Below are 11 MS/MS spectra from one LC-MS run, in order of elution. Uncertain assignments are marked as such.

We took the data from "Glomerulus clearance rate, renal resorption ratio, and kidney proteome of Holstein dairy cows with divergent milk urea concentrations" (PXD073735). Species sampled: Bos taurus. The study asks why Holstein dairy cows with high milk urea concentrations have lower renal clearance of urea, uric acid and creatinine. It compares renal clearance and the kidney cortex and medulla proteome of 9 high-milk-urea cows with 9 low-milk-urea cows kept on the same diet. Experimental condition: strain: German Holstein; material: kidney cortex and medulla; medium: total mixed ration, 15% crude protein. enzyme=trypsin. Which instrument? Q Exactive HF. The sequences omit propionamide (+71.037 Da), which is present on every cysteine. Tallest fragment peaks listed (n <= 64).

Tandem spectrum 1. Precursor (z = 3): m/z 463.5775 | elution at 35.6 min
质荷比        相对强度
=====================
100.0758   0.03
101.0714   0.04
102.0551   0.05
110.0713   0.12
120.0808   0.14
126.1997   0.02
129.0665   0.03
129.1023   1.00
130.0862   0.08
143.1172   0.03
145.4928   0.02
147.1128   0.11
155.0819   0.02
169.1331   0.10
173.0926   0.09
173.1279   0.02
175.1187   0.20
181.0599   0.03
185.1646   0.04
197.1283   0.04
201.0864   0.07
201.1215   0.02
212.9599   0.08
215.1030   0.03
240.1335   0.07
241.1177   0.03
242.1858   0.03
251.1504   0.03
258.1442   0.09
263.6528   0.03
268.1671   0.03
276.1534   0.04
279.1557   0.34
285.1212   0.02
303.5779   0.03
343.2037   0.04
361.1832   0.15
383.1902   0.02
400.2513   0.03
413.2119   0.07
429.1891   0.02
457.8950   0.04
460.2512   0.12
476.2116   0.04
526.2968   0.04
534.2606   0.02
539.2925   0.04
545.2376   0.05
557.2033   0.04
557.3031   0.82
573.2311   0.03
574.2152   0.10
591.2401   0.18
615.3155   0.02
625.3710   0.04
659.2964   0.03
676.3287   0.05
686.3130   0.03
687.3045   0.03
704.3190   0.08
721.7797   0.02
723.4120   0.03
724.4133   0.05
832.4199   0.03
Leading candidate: KEW(+31.99)DLKPVADR (confidence 0.90)
Cleavages seen: 8 of 10
From protein: Delta-1-pyrroline-5-carboxylate dehydrogenase, mitochondrial (ALDH4A1, A7YWE4)
Species: Bos taurus
Neutral mass: 1387.711 Da
Fragment ions:
* 102.06 = imm E
* 169.13 = internal-PV-28
* 175.12 = y1
* 197.13 = internal-PV
* 240.13 = b2-18
* 241.12 = b2-17
* 242.19 = internal-LK
* 258.14 = b2
* 268.17 = internal-PVA
* 279.16 = y5^2
* 343.20 = y6^2
* 361.18 = y3
* 383.19 = internal-PVAD
* 460.25 = y4
* 476.21 = b3
* 539.29 = y5-18
* 557.30 = y5
* 573.23 = b4-18
* 574.22 = b4-17
* 591.24 = b4
* 676.33 = a5
* 686.31 = b5-18
* 687.30 = b5-17
* 704.32 = b5
* 832.42 = b6

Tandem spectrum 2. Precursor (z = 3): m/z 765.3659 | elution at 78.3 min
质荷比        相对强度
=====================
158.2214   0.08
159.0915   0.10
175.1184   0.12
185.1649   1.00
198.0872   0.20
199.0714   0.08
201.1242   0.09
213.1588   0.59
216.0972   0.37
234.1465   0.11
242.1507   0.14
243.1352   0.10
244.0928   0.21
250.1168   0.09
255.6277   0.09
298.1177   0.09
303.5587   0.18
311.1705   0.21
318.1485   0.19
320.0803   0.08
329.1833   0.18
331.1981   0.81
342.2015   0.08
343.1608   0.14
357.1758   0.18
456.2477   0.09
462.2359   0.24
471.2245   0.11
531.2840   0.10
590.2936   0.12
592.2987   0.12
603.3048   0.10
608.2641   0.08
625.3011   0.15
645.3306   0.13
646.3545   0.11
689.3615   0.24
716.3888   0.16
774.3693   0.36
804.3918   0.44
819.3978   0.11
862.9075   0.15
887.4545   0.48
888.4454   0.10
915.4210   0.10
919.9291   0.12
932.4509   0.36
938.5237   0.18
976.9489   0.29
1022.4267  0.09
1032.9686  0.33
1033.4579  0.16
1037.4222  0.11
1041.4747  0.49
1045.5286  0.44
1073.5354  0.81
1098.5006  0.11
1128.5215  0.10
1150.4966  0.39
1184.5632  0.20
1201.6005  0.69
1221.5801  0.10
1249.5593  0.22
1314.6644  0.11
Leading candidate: VLENNSDLDQVLQDVQMPSK with a sodium ion in place of a proton (+21.982 Da); the site is not settled (confidence 0.90)
From protein: Dipeptidyl peptidase 4 (DPP4, P81425)
Species: Bos taurus
Neutral mass: 2293.076 Da
Fragment ions:
* 185.16 = a2
* 213.16 = b2
* 216.10 = internal-EN-28
* 234.15 = y2
* 242.15 = internal-LQ
* 243.14 = internal-LE
* 244.09 = internal-EN
* 331.20 = y3
* 342.20 = b3
* 343.16 = internal-DQV
* 357.18 = internal-LEN
* 456.25 = b4
* 462.24 = y4
* 590.29 = y5
* 689.36 = y6
* 804.39 = y7
* 819.40 = y14^2
* 862.91 = y15^2
* 915.42 = y8-17
* 919.93 = y16^2
* 932.45 = y8
* 976.95 = y17^2
* 1022.43 = b9
* 1032.97 = y18-17^2
* 1041.47 = y18^2
* 1045.53 = y9
* 1150.50 = b10
* 1249.56 = b11

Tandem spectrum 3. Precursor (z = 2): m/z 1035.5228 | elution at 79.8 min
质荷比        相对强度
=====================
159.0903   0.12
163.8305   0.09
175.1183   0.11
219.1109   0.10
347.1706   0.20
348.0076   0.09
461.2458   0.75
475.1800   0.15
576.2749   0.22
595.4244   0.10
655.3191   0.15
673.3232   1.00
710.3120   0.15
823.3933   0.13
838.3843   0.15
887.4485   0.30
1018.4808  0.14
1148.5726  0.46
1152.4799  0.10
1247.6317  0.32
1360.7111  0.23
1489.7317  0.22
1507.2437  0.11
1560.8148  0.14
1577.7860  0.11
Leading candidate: FAQYAEIVNFTLPN(+0.98)GTQR (confidence 0.98)
Cleavages seen: 11 of 17
From protein: V-type proton ATPase subunit B, kidney isoform (ATP6V1B1, P31407)
Species: Bos taurus
Neutral mass: 2069.031 Da
Fragment ions:
* 175.12 = y1
* 219.11 = b2
* 347.17 = b3
* 461.25 = y4
* 576.27 = y5
* 655.32 = y6-18
* 673.32 = y6
* 710.31 = b6
* 823.39 = b7
* 887.45 = y8
* 1018.48 = b9-18
* 1148.57 = y10
* 1247.63 = y11
* 1360.71 = y12
* 1560.81 = y14

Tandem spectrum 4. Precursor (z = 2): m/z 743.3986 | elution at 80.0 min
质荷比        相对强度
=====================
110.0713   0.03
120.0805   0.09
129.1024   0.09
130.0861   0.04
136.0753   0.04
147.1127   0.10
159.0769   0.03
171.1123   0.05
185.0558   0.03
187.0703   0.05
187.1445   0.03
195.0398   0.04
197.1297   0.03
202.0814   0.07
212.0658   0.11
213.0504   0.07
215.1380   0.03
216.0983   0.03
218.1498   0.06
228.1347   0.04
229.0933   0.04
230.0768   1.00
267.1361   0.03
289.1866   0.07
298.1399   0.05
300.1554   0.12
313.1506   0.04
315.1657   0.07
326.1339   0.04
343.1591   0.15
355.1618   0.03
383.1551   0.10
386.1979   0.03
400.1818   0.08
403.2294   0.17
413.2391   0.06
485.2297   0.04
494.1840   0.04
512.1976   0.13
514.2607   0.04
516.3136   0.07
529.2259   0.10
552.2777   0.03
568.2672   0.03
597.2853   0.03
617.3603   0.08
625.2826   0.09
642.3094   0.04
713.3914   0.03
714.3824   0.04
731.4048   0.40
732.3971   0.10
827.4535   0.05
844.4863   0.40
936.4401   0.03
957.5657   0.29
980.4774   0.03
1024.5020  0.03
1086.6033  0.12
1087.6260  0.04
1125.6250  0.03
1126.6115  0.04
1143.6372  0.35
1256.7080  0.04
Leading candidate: NN(+0.98)LGELINTLNAAK (confidence 0.80); alternatively N(+0.98)NLGELINTLNAAK (confidence 0.15)
From protein: Triosephosphate isomerase (TPI1, Q5E956)
Species: Bos taurus
Neutral mass: 1484.783 Da
Fragment ions (best match):
* 129.10 = y1-18
* 130.09 = y1-17
* 147.11 = y1
* 159.08 = internal-GE-28
* 171.11 = internal-LG
* 187.07 = internal-GE
* 187.14 = internal-TL-28
* 197.13 = internal-TL-18
* 202.08 = a2
* 212.07 = b2-18
* 213.05 = b2-17
* 215.14 = internal-TL
* 216.10 = internal-NT
* 218.15 = y2
* 228.13 = internal-IN
* 230.08 = b2
* 289.19 = y3
* 300.16 = internal-LGE
* 315.17 = a3
* 326.13 = b3-17
* 343.16 = b3
* 383.16 = b4-17
* 400.18 = b4
* 403.23 = y4
* 413.24 = internal-LGEL
* 512.20 = b5-17
* 516.31 = y5
* 529.23 = b5
* 617.36 = y6
* 625.28 = b6-17
* 642.31 = b6
* 713.39 = y7-18
* 714.38 = y7-17
* 731.40 = y7
* 827.45 = y8-17
* 844.49 = y8
* 957.57 = y9
* 1086.60 = y10
* 1125.63 = y11-18
* 1126.61 = y11-17
* 1143.64 = y11
* 1256.71 = y12

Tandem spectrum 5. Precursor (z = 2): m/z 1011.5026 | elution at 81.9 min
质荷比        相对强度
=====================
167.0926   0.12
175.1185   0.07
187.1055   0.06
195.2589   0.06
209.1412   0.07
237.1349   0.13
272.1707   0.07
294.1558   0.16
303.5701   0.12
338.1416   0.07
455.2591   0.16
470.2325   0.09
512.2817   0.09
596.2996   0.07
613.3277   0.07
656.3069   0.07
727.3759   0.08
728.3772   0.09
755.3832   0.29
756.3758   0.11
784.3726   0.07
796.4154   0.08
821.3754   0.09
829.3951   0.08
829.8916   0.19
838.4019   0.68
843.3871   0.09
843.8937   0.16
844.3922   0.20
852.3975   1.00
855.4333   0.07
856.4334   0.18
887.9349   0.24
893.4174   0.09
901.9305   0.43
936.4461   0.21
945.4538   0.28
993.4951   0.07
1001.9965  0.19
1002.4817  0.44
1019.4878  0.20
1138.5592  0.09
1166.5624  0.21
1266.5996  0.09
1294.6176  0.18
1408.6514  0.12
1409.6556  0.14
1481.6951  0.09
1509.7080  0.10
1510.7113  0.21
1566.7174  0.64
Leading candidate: RPSEWVTYFQNTGHVSL isolated at M+1 (confidence 0.99)
Cleavages seen: 13 of 16
From protein: Kynurenine 3-monooxygenase (KMO, A0A3Q1M294)
Species: Bos taurus
Neutral mass: 2020.991 Da (M+1 peak)
Fragment ions:
* 187.11 = internal-VS
* 237.13 = b2-17
* 294.16 = internal-GHV
* 455.26 = y4
* 470.23 = b4
* 512.28 = y5
* 613.33 = y6
* 656.31 = b5
* 727.38 = y7
* 728.38 = y7 iso1
* 755.38 = b6
* 838.40 = y8-17
* 843.39 = b14-18^2
* 843.89 = b14-17^2
* 844.39 = b14-17^2 iso1
* 852.40 = b14^2
* 855.43 = y8
* 856.43 = b7
* 893.42 = b15-17^2
* 901.93 = b15^2
* 936.45 = b16-18^2
* 945.45 = b16^2
* 1002.00 = prec-18^2
* 1002.48 = y9
* 1019.49 = b8
* 1138.56 = a9
* 1166.56 = b9
* 1266.60 = y11
* 1294.62 = b10
* 1408.65 = b11
* 1409.66 = b11 iso1
* 1509.71 = b12
* 1510.71 = b12 iso1
* 1566.72 = b13

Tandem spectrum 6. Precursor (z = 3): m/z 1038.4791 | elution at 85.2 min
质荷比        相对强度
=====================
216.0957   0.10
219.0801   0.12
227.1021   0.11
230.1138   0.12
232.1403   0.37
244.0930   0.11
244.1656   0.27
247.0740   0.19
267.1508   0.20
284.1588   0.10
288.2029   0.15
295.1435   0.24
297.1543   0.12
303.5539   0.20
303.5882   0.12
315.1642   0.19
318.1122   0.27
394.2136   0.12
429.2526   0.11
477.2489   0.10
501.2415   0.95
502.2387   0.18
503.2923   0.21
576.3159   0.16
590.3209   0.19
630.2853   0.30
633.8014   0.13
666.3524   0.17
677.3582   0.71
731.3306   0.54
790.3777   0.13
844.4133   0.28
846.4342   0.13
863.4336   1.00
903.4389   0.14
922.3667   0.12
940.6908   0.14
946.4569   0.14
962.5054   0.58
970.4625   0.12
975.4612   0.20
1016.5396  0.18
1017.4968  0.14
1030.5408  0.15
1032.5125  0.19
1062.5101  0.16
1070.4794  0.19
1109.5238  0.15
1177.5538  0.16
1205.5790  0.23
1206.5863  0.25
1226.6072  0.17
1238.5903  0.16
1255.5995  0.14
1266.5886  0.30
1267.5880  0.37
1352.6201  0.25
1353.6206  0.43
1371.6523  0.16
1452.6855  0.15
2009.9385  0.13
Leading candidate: FFVSISLPYM(+15.99)TQGFWDNSMLTEPGDGR isolated at M+2 (confidence 0.65); alternatively FFVSISLPYMTQGFW(+15.99)DNSMLTEPGDGR isolated at M+2 (confidence 0.10); alternatively FFVSISLPYMTQGFWDNSM(+15.99)LTEPGDGR isolated at M+2 (confidence 0.05)
Neutral mass: 3112.415 Da (M+2 peak)
Fragment ions (best match):
* 232.14 = y2
* 267.15 = a2
* 295.14 = b2
* 394.21 = b3
* 501.24 = y5
* 576.32 = b5-18
* 630.29 = y6
* 731.33 = y7
* 844.41 = y8
* 975.46 = y9

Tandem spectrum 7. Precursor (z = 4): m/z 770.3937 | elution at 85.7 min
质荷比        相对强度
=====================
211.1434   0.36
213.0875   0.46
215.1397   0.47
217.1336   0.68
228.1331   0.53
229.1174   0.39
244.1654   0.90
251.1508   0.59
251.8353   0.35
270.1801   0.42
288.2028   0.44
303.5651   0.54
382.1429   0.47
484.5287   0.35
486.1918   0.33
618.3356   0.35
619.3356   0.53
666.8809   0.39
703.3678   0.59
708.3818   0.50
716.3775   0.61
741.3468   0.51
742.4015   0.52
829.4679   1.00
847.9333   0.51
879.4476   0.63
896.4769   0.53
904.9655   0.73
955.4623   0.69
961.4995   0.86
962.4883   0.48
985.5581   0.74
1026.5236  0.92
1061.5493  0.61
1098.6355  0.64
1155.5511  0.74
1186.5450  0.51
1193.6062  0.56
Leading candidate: FPPLYSSYAELDTIM(+15.99)YALGVGASIKEPK isolated at M+2 (confidence 0.90)
Cleavages seen: 10 of 27
Neutral mass: 3077.546 Da (M+2 peak)
Fragment ions:
* 211.14 = internal-PL
* 217.13 = a2
* 228.13 = internal-VGA
* 229.12 = internal-LD
* 244.17 = y2
* 251.15 = y4^2
* 270.18 = internal-LGV
* 382.14 = internal-M(+15.99)YA
* 618.34 = b5
* 619.34 = b5 iso1
* 666.88 = y13^2
* 829.47 = y8
* 896.48 = y17-17^2
* 904.97 = y17^2
* 955.46 = b8
* 961.50 = y18^2
* 985.56 = y10
* 1061.55 = y20^2
* 1098.64 = y11
* 1155.55 = b10

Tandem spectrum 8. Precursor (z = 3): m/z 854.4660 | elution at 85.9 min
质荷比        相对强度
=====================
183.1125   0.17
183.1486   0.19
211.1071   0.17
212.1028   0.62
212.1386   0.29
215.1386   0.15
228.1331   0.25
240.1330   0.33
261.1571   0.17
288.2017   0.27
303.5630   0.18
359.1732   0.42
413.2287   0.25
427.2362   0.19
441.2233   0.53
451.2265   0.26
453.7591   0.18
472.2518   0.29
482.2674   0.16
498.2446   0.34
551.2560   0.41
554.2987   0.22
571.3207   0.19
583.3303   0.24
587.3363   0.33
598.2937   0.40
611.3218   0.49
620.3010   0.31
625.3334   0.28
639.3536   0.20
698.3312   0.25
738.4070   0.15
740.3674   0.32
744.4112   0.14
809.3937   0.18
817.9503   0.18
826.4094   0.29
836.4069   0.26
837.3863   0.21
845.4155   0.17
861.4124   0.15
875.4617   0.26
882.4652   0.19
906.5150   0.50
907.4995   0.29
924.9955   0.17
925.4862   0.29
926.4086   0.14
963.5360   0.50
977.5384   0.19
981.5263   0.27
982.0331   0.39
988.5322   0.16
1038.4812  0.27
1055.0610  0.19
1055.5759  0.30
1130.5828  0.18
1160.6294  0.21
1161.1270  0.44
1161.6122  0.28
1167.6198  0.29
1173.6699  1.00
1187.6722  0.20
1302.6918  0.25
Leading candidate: no reliable match
Neutral mass: 2560.376 Da

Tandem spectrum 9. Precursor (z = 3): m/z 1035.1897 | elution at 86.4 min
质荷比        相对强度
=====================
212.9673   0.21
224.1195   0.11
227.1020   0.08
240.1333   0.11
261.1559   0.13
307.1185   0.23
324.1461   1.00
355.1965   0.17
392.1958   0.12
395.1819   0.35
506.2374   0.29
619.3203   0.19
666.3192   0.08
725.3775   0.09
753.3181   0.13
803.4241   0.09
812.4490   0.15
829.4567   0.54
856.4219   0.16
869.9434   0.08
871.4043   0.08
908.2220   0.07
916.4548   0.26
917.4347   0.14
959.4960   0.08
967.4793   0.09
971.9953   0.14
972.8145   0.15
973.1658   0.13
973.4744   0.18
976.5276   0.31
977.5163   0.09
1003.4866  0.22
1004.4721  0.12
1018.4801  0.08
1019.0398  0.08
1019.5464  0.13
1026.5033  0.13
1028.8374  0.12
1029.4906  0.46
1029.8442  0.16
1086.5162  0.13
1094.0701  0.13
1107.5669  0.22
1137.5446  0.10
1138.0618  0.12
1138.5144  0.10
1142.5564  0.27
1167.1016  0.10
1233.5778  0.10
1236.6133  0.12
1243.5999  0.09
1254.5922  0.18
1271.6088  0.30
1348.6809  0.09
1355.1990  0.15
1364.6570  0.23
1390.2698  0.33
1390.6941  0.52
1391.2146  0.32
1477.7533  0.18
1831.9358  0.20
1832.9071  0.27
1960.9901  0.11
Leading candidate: WHATEQYIIEPEKIQEMFPLLNMNK isolated at M+1 (confidence 0.99)
Cleavages seen: 18 of 24
From protein: Dimethylglycine dehydrogenase (DMGDH, F1MDJ6)
Species: Bos taurus
Neutral mass: 3102.547 Da (M+1 peak)
Fragment ions:
* 227.10 = internal-EP
* 261.16 = y2
* 324.15 = b2
* 355.20 = internal-PEK
* 392.20 = y3
* 395.18 = b3
* 506.24 = y4
* 619.32 = y5
* 725.38 = internal-PEKIQE
* 753.32 = b6
* 803.42 = y13^2
* 829.46 = y7
* 869.94 = b14^2
* 959.50 = y8-17
* 972.00 = y16-18^2
* 976.53 = y8
* 1028.84 = prec-18^3
* 1029.49 = b8
* 1094.07 = y18^2
* 1107.57 = y9
* 1137.54 = b18^2
* 1142.56 = b9
* 1167.10 = y19-17^2
* 1236.61 = y10
* 1254.59 = b10-17
* 1271.61 = b10
* 1364.66 = y11
* 1477.75 = y12
* 1831.94 = y15
* 1960.99 = y16

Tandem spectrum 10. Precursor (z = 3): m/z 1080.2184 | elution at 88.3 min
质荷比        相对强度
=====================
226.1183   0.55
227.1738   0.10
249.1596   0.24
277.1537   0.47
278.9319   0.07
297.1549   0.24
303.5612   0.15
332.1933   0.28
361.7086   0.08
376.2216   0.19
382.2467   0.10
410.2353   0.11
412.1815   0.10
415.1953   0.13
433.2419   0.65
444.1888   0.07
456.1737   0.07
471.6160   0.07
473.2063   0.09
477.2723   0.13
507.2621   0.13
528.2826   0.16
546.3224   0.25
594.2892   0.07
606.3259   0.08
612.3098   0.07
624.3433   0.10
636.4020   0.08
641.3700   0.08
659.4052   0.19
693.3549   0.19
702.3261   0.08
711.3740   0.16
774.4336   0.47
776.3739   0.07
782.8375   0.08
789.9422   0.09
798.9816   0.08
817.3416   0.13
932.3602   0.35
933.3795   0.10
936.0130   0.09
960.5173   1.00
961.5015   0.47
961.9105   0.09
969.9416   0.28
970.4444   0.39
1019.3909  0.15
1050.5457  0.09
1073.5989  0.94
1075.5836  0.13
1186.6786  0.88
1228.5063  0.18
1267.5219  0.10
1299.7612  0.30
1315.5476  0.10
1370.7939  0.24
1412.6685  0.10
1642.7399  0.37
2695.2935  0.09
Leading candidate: YLVTFSPLM(+15.99)DTQDDPQAIIIWDILTGQK isolated at M+1 (confidence 0.95)
Cleavages seen: 17 of 27
From protein: Eukaryotic translation initiation factor 3 subunit B (EIF3B, A7MB16)
Species: Bos taurus
Neutral mass: 3237.633 Da (M+1 peak)
Fragment ions:
* 226.12 = internal-PQ
* 227.17 = internal-II
* 249.16 = a2
* 277.15 = b2
* 297.15 = internal-PQA
* 332.19 = y3
* 376.22 = b3
* 410.24 = internal-PQAI
* 412.18 = internal-DPQA
* 415.20 = internal-IWD
* 433.24 = y4
* 456.17 = internal-QDDP
* 473.21 = internal-PLM(+15.99)D
* 477.27 = b4
* 528.28 = internal-IIWD
* 546.32 = y5
* 606.33 = b5-18
* 624.34 = b5
* 636.40 = internal-PQAIII
* 641.37 = y11-18^2
* 659.41 = y6
* 693.35 = b6-18
* 711.37 = b6
* 774.43 = y7
* 789.94 = y14-17^2
* 960.52 = y8
* 1050.55 = b9-18
* 1073.60 = y9
* 1186.68 = y10
* 1299.76 = y11
* 1370.79 = y12
* 1412.67 = b12
* 1642.74 = b14

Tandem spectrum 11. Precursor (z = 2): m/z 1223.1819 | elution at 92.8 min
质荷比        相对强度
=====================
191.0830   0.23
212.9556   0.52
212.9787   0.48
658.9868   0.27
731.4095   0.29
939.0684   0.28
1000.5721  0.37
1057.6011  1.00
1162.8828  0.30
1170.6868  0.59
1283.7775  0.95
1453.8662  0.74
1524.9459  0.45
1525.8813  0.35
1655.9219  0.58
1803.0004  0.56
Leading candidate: ELAQSIFMAGILIGGLVLGALSDR isolated at M+1 (confidence 0.90)
Cleavages seen: 8 of 23
Neutral mass: 2444.349 Da (M+1 peak)
Fragment ions:
* 731.41 = y7
* 1000.57 = y10
* 1057.60 = y11
* 1170.69 = y12
* 1283.78 = y13
* 1453.87 = y15
* 1655.92 = y17
* 1803.00 = y18